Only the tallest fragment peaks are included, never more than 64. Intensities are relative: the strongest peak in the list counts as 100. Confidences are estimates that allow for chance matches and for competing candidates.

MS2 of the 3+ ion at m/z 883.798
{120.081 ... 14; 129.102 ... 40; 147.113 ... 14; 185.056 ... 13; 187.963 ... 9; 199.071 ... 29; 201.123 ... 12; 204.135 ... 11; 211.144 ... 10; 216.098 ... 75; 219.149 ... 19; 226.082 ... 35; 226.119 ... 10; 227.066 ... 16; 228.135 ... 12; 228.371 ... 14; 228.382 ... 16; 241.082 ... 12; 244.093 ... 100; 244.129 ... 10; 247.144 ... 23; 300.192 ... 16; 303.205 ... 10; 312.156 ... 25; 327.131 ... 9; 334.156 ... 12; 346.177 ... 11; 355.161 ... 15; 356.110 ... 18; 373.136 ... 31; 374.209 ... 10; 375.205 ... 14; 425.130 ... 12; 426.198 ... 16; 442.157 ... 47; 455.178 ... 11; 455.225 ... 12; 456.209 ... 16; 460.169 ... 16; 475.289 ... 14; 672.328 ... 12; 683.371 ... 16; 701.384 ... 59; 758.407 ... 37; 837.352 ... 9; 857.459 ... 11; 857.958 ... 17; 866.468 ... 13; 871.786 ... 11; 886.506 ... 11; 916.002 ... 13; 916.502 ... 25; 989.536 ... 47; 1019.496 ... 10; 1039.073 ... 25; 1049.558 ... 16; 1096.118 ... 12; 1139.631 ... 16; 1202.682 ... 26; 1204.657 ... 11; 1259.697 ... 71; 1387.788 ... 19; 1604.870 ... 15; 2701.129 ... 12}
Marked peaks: y(1) = 147.11, y(4) = 475.29, y(6) = 701.38, y(7) = 886.51, y(8) = 1049.56, y(10) = 1259.70, y(11) = 1387.79, y(14)++ = 866.47, y(15)++ = 916.00, y(16)++ = 989.54, y(17)++ = 1039.07, b(2) = 244.09, b(3) = 373.14, b(4) = 460.17, b(6) = 672.33, y(1)-H2O = 129.10, y(6)-H2O = 683.37, y(14)-H2O++ = 857.46, y(14)-NH3++ = 857.96, b(2)-H2O = 226.08, b(2)-NH3 = 227.07, b(3)-NH3 = 356.11, b(4)-H2O = 442.16, a(2) = 216.10, SL internal = 201.12, PI internal = 211.14, VF-CO internal = 219.15, VQ internal = 228.14, DK internal = 244.13, VF internal = 247.14, SLV internal = 300.19, PEQ internal = 355.16, PIY internal = 374.21, FVQ internal = 375.21, PEQT internal = 456.21, Imm-F = 120.08, y(15)++ isotope = 916.50
Candidates, best first:
1) NEESLVFVQTDKPIYK(+57.02)PEQTVK [0.65]
2) NEESLVFVQTDKPIYKPE(+57.02)QTVK [0.10]
The fragments leave the site open.
Measured neutral mass: 2648.372 Da

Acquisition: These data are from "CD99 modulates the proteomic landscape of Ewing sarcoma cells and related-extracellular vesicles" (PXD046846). Organism: Homo sapiens. Vesicles precipitated from 24 h conditioned medium (vesicle-depleted serum) with ExoQuick-TC, desalted, RIPA lysis, acetone precipitation, reduction/alkylation, trypsin digestion; C18 UHPLC, Q Exactive Plus, positive mode, data-dependent top 10 HCD, label-free MaxQuant quantification. Recorded for this sample: strain: TC-71; material: extracellular vesicles from cell culture medium; health: Ewing sarcoma; medium: IMDM with 10% vesicle-depleted fetal bovine serum; time: 24 h conditioning; extract: RIPA lysate, tryptic digest. The proteins had been digested by trypsin.